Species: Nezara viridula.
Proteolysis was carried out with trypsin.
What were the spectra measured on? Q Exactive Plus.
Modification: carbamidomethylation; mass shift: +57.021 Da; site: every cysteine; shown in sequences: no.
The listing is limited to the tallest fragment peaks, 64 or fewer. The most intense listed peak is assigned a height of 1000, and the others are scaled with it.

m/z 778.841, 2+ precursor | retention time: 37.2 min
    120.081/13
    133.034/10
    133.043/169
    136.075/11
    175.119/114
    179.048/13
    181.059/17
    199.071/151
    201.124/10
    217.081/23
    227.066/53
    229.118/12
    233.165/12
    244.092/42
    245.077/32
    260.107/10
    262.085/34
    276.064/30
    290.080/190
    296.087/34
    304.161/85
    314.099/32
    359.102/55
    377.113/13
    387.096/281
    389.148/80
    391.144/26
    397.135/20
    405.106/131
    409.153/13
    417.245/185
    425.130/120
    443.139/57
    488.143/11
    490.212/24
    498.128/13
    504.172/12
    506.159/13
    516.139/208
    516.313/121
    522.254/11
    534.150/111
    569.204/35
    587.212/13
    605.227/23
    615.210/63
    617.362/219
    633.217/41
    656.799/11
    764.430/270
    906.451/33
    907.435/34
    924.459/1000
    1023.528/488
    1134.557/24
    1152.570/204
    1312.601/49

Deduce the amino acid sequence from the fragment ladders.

The precursor ion (m/z 778.841, charge 2+) has a neutral mass of 1555.667 Da.

y ions read from the C-terminal end; the starting point is water plus a proton (19.018):
y1 175.119: +156.101 = R
y2 304.161: +129.042 = E
y3 417.245: +113.084 = L/I
y4 516.313: +99.068 = V
y5 617.362: +101.049 = T
y6 764.430: +147.068 = F
y7 924.459: +160.029 = C(+57.02)
y8 1023.528: +99.069 = V
y9 1152.570: +129.042 = E
y10 1312.601: +160.031 = C(+57.02)
Mass difference, last y ion to MH+: 244.07 = tentatively D + E, or M(+15.99) + P, order unknown

We read the b series from the N-terminus, starting from a proton (1.007):
b2 245.077: +244.070 = tentatively D + E, or M(+15.99) + P, order unknown
b3 405.106: +160.029 = C(+57.02)
b4 534.150: +129.044 = E
b5 633.217: +99.067 = V

So far the sequence reads [244.070 Da]CEVCFTVLER, with masses in place of the unread parts. Any L could be I.

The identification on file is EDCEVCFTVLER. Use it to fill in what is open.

ED accounts for the 244.070 gap (calc. 244.070).
Total: 1555.665 Da calculated, 1555.667 Da from the precursor.

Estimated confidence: very strong
Interpreted peaks: 924.46 is y7 | 1023.53 is y8 | 387.10 is b3-18 | 764.43 is y6 | 617.36 is y5 | 516.14 is b4-18 | 1152.57 is y9 | 290.08 is int(CE) | 417.25 is y3 | 133.04 is immonium C(cam) | 405.11 is b3 | 516.31 is y4 | 175.12 is y1 | 534.15 is b4 | 304.16 is y2 | 389.15 is int(CEV) | 615.21 is b5-18 | 227.07 is b2-18 | 1312.60 is y10 | 633.22 is b5 | 907.44 is y7-17 | 262.09 is int(CE-28) | 906.45 is y7-18 | 245.08 is b2 | 276.06 is int(DC) | 391.14 is int(CFT-18) | 1134.56 is y9-18 | 217.08 is a2 | 605.23 is a5 | 120.08 is immonium F | 409.15 is int(CFT) | 377.11 is a3 | 504.17 is int(DCEV) | 229.12 is int(EV) | 656.80 is y10(2+) | 201.12 is int(TV) | 260.11 is int(VC)